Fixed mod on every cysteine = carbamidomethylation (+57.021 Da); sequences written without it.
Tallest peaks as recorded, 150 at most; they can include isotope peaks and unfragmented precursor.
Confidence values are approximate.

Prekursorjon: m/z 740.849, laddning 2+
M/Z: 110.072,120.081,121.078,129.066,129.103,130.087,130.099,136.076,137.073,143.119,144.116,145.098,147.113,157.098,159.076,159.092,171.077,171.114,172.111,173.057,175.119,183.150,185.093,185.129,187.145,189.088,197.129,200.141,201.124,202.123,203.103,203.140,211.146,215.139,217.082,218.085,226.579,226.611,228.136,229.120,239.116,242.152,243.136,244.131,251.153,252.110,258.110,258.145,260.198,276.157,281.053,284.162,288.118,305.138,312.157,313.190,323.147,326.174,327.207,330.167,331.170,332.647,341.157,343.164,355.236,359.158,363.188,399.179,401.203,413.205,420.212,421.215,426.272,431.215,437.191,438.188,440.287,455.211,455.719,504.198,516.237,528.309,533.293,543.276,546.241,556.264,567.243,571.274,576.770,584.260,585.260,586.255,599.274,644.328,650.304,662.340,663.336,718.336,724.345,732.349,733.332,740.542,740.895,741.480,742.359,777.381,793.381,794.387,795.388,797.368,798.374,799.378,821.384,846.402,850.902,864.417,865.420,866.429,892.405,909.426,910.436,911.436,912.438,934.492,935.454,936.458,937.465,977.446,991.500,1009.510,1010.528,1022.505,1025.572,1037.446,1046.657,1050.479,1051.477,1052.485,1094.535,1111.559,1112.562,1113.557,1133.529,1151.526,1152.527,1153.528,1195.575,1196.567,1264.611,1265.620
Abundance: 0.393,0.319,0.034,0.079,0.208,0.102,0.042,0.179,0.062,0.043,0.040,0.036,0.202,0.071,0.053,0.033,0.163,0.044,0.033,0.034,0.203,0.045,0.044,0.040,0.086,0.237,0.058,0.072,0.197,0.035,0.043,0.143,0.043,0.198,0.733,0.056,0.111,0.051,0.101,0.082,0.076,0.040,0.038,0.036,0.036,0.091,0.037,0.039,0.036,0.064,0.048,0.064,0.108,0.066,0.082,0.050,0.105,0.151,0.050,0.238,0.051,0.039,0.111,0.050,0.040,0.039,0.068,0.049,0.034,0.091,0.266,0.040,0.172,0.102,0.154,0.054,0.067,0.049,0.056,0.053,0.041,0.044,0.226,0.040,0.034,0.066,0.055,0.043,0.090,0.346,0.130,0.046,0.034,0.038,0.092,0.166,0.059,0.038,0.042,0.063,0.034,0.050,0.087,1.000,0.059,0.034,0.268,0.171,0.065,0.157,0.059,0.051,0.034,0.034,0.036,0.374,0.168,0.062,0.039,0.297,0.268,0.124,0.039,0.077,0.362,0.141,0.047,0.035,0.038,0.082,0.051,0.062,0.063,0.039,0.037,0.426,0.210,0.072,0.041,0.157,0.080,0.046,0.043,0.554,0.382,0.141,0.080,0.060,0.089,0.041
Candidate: TDITDAAMELGSEK
Match probability: 99%
Modified residues: none
Elemental formula: C60H101N15O26S
Calculated mass: 1479.6763 Da
Intensity explained: 46%
Bonds covered: 12 of 13
Protein match: Nucleoid-associated protein At4g30620, chloroplastic (At4g30620, Q9M098)
Position in protein: 126-139
Organism: Arabidopsis thaliana
Measured neutral mass: 1479.683 Da
Fragment matches:
| m/z | ion |
|---|---|
| 129.103 | y1-18 |
| 130.087 | y1-17 |
| 143.119 | internal LG-28 |
| 147.113 | y1 |
| 171.114 | internal LG |
| 187.145 | internal IT-28 |
| 189.088 | a2 |
| 197.129 | internal IT-18 |
| 201.124 | internal DI-28 |
| 215.139 | internal IT |
| 217.082 | b2 |
| 218.085 | b2+i |
| 229.120 | internal DI |
| 243.136 | internal EL |
| 258.110 | internal DAA |
| 258.145 | y2-18 |
| 276.157 | y2 |
| 288.118 | internal TDA |
| 312.157 | b3-18 |
| 330.167 | b3 |
| 331.170 | b3+i |
| 359.158 | internal TDAA |
| 363.188 | y3 |
| 401.203 | internal ITDA |
| 413.205 | b4-18 |
| 420.212 | y4 |
| 421.215 | y4+i |
| 431.215 | b4 |
| 533.293 | y5 |
| 546.241 | b5 |
| 599.274 | b6-18 |
| 644.328 | y6-18 |
| 662.340 | y6 |
| 793.381 | y7 |
| 794.387 | y7+i |
| 795.388 | y7+2i |
| 846.402 | y8-18 |
| 864.417 | y8 |
| 865.420 | y8+i |
| 866.429 | y8+2i |
| 935.454 | y9 |
| 936.458 | y9+i |
| 937.465 | y9+2i |
| 1050.479 | y10 |
| 1051.477 | y10+i |
| 1052.485 | y10+2i |
| 1151.526 | y11 |
| 1152.527 | y11+i |
| 1153.528 | y11+2i |
| 1264.611 | y12 |
| 1265.620 | y12+i |

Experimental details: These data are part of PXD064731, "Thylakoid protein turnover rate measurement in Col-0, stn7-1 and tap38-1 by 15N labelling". This sample is of Arabidopsis thaliana origin. Protein cleavage by trypsin. How were the spectra acquired? On Orbitrap Exploris 240, using HCD.